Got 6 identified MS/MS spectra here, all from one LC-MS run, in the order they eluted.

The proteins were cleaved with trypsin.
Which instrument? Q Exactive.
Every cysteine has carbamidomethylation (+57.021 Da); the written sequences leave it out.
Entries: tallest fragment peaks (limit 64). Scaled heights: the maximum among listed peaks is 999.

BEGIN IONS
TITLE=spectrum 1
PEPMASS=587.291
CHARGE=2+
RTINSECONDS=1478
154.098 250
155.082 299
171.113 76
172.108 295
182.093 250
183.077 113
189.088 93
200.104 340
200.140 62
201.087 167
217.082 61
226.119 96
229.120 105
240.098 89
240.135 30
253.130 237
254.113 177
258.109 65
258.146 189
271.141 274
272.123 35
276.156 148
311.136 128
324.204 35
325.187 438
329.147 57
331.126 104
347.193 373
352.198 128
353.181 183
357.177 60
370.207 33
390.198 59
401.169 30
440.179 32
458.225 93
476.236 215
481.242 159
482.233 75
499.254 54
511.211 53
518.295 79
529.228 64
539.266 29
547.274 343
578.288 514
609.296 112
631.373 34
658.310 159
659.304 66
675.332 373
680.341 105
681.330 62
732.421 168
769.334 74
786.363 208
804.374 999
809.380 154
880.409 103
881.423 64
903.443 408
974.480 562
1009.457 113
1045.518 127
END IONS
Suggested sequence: QAAVEQAEAEK, 99%
Matched intensity: 77% | Observed mass: 1172.567 Da | Residues the ladder does not order: E10-K11
Explained peaks: 804.374 y7+, 974.480 y9+, 578.288 prec-H2O++, 903.443 y8+, 347.193 y3+, 675.332 y6+, 547.274 y5+, 200.104 b2+, 172.108 a2+, 271.141 b3+, 182.093 b2-H2O+, 253.130 b3-H2O+, 476.236 y4+, 786.363 y7-H2O+, 258.146 y2-H2O+, 353.181 b4-NH3+, 254.113 b3-NH3+, 201.087 internal AE, 481.242 b5-H2O+, 658.310 y6-NH3+, 809.380 b8-H2O+, 276.156 y2+, 352.198 b4-H2O+, 311.136 internal EQA-H2O, 1045.518 y10+, 183.077 b2-NH3+, 1009.457 b10-H2O+, 609.296 b6-H2O+, 680.341 b7-H2O+, 229.120 internal VE, 458.225 y4-H2O+, 240.098 internal EQ-H2O, 171.113 internal AV, 258.109 internal EQ, 357.177 internal VEQ, 329.147 internal EQA, 499.254 b5+, 272.123 internal AEA, 370.207 b4+, 401.169 internal AEAE

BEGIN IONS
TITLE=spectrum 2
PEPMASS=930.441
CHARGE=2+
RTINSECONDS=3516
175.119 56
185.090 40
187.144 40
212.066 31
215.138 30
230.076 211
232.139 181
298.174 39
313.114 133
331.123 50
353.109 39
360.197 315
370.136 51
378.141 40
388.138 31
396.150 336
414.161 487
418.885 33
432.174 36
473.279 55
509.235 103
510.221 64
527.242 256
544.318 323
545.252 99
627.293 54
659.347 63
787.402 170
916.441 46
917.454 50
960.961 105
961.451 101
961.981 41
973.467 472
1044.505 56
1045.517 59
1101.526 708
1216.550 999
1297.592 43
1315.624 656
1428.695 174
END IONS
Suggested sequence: DNTTLVDGAGEQDAIQGR, 99%
Matched intensity: 84% | Observed mass: 1858.867 Da | Residues the ladder does not order: D1-N2
Explained peaks: 1216.550 y12+, 1101.526 y11+, 1315.624 y13+, 414.161 b4-H2O+, 973.467 y9+, 544.318 y5+, 360.197 y3+, 527.242 b5-H2O+, 230.076 b2+, 232.139 y2+, 1428.695 y14+, 787.402 y7+, 313.114 b3-H2O+, 545.252 b5+, 659.347 y6+, 1045.517 y10+ isotope, 175.119 y1+, 1044.505 y10+, 473.279 y4+, 627.293 b6-NH3+, 331.123 b3+, 916.441 y8+, 1297.592 y13-H2O+, 187.144 internal TL-CO, 432.174 b4+, 212.066 b2-H2O+, 215.138 internal TL

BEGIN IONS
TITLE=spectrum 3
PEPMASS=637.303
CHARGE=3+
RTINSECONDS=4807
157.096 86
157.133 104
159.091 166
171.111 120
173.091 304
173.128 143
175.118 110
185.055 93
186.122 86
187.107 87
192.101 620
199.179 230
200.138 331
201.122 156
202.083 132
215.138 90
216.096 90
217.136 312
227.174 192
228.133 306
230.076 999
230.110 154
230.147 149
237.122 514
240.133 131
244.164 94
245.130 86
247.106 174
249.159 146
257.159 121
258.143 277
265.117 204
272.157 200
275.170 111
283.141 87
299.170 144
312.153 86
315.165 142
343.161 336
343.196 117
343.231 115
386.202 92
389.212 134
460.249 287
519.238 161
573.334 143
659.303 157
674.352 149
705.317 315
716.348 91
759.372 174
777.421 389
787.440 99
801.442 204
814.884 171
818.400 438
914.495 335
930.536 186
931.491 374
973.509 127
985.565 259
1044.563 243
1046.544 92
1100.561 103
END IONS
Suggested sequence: YTQSLGCWHGFIGQQK, 99%
Matched intensity: 29% | Observed mass: 1908.887 Da | Residues the ladder does not order: Y1-T2, S4-L5, G6-C7, G10-F11, G13-Q14, Q15-K16
Explained peaks: 237.122 a2+, 777.421 y7+, 914.495 y8+, 460.249 y4+, 258.143 y2-NH3+, 265.117 b2+, 759.372 y13++, 247.106 b2-H2O+, 814.884 y14-NH3++, 159.091 imm(W), 659.303 y11++, 299.170 internal IGQ, 573.334 y5+, 389.212 y7++, 257.159 y2-H2O+, 275.170 y2+, 1100.561 y9+, 386.202 y3-NH3+

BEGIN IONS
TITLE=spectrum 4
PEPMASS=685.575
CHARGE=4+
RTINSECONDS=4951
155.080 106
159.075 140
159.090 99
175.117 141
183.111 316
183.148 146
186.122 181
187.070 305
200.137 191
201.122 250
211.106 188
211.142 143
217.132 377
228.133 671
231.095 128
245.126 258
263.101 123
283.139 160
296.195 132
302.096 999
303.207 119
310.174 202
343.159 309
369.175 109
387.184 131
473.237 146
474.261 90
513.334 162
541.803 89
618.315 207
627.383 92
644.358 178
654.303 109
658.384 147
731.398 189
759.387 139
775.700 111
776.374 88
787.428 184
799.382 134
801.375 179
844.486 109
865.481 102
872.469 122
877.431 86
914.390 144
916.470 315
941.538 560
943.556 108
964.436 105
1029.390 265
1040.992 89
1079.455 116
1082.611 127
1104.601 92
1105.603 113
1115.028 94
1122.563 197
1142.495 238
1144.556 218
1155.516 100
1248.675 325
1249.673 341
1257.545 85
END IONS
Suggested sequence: ADDLPFYTVDHANGTPCTHNPLGVK, 90%
Matched intensity: 19% | Observed mass: 2738.271 Da | Residues the ladder does not order: A1-D2, P5-F6, Y7-T15, P16-C17, T18-H19, P21-K25
Explained peaks: 302.096 b3+, 187.070 b2+, 1122.563 y10+, 513.334 y5+, 473.237 internal DLPF, 159.075 a2+, 775.700 y21+++, 865.481 y8+, 627.383 y6+, 1040.992 y19++

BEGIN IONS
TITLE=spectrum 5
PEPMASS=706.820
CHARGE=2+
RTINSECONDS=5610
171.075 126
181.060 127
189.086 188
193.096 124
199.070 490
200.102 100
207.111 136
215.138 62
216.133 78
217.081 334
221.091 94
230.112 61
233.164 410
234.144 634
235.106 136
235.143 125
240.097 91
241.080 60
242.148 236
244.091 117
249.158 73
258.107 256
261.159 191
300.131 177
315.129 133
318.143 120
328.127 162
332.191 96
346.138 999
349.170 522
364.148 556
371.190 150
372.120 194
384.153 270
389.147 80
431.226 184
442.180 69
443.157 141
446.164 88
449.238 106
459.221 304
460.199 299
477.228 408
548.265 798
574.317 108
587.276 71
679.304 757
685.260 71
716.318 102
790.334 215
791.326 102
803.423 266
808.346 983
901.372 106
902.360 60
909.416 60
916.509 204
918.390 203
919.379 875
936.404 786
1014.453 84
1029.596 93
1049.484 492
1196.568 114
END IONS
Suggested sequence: ESFLQEMAQDSK, 99%
Matched intensity: 78% | Observed mass: 1411.625 Da | Residues the ladder does not order: E1-S2, S11-K12
Explained peaks: 346.138 b3-H2O+, 808.346 y7+, 919.379 b8-NH3+, 548.265 y5+, 936.404 b8+, 679.304 y6+, 234.144 y2+, 364.148 b3+, 349.170 y3+, 1049.484 y9+, 199.070 b2-H2O+, 233.164 internal FL-CO, 477.228 b4+, 217.081 b2+, 459.221 b4-H2O+, 460.199 y4-NH3+, 258.107 internal QE, 242.148 internal LQ, 790.334 y7-H2O+, 918.390 b8-H2O+, 261.159 internal FL, 189.086 a2+, 371.190 internal LQE, 235.106 internal SF, 207.111 internal SF-CO, 315.129 internal AQD, 244.091 internal QD, 449.238 a4+, 791.326 y7-NH3+, 716.318 b6-H2O+, 200.102 internal AQ, 240.097 internal QE-H2O, 389.147 internal QEM, 216.133 y2-H2O+, 587.276 b5-H2O+, 230.112 internal QE-CO

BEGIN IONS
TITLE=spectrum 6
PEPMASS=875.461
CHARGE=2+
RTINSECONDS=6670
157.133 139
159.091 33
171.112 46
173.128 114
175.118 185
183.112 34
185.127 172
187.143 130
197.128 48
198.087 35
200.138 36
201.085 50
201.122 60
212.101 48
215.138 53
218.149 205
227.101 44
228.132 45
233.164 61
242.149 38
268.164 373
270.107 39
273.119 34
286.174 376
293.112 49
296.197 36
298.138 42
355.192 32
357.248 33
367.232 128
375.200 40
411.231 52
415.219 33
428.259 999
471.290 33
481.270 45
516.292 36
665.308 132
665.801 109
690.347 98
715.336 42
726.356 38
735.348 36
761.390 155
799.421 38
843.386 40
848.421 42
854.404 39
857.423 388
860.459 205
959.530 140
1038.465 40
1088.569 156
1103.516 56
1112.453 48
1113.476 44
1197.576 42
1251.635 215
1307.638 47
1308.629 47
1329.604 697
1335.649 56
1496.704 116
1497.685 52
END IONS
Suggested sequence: GIGTGLYEVVAFDPGVR, 99%
Matched intensity: 34% | Observed mass: 1748.907 Da | Residues the ladder does not order: G1-I2, T4-L6, F12-D13, P14-V16
Explained peaks: 428.259 y4+, 1251.635 y11+, 860.459 y8+, 175.118 y1+, 1088.569 y10+, 761.390 y7+, 959.530 y9+, 690.347 y6+, 411.231 y4-NH3+, 171.112 b2+, 481.270 b6-H2O+, 228.132 b3+, 270.107 internal DPG, 200.138 a3+